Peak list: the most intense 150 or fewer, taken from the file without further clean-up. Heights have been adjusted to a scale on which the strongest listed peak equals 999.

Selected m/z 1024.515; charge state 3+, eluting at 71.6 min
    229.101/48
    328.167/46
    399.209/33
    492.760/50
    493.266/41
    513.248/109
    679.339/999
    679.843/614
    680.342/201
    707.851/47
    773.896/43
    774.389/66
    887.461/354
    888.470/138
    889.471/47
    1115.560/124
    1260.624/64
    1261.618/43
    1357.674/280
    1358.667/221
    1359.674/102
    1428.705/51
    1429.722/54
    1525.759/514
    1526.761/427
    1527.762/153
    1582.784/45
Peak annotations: y11 (1260.62) | y12 (1357.67) | y12^2 (679.34) | y13 (1428.71) | y14 (1525.76) | b7 (774.39) | b8 (887.46) | b9^2 (492.76) | b10 (1115.56) | b14^2 (773.90) | int. PM (229.10) | int. PMV (328.17) | int. PMVA (399.21) | int. PMVAN (513.25) | b9^2 13C (493.27) | y12^2 13C (679.84) | y12^2 13C2 (680.34) | b8 13C (888.47) | b8 13C2 (889.47) | y11 13C (1261.62) | y12 13C (1358.67) | y12 13C2 (1359.67) | y14 13C (1526.76) | y14 13C2 (1527.76)
Hits: {"[+57.0215]-KGMDTLALPMVANFPAPPTEEASTAIWR": 0.30, "another sequence or form": 0.70}
Measured neutral mass: 3070.523 Da

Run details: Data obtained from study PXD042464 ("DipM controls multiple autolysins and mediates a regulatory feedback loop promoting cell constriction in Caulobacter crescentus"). organism=Caulobacter vibrioides. Sample details: strain: NA1000 derivative; material: cells; extract: anti-FLAG co-immunoprecipitation after formaldehyde crosslinking. Cleavage enzyme: trypsin. Spectra were recorded on Q Exactive Plus using HCD fragmentation.